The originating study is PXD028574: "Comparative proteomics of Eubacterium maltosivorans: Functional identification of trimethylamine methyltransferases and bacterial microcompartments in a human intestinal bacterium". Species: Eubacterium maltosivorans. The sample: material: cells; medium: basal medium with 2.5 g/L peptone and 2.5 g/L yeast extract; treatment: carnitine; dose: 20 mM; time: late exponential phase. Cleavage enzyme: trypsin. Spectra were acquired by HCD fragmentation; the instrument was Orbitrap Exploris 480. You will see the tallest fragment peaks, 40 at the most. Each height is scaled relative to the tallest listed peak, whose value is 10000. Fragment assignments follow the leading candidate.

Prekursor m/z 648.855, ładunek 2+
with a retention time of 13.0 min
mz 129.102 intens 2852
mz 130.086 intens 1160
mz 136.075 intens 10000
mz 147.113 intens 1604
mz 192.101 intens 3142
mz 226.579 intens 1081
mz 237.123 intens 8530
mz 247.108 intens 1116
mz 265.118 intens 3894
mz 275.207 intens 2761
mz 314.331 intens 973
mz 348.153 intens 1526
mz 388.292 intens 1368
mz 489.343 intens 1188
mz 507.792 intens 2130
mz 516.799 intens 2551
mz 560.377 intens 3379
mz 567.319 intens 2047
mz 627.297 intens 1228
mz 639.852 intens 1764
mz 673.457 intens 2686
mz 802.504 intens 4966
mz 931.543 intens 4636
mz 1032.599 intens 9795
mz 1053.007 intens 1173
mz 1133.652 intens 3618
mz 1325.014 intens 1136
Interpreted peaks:
129.102 y1-H2O
130.086 y1-NH3
136.075 imm(Y)
147.113 y1
237.123 a2
247.108 b2-H2O
265.118 b2
275.207 y2
348.153 b3-H2O
388.292 y3
489.343 y4
507.792 y9-H2O^2
516.799 y9^2
560.377 y5
567.319 y10^2
639.852 precursor-H2O^2
673.457 y6
802.504 y7
931.543 y8
1032.599 y9
1133.652 y10
Putative peptide: YTTEEIATIKK [near certain]
Modifications: none; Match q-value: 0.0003; Source protein: 4Fe-4S dicluster domain-containing protein (CPZ25_006590, A0A4P9C6H4); Taxon: Eubacterium maltosivorans; Measured neutral mass: 1295.695 Da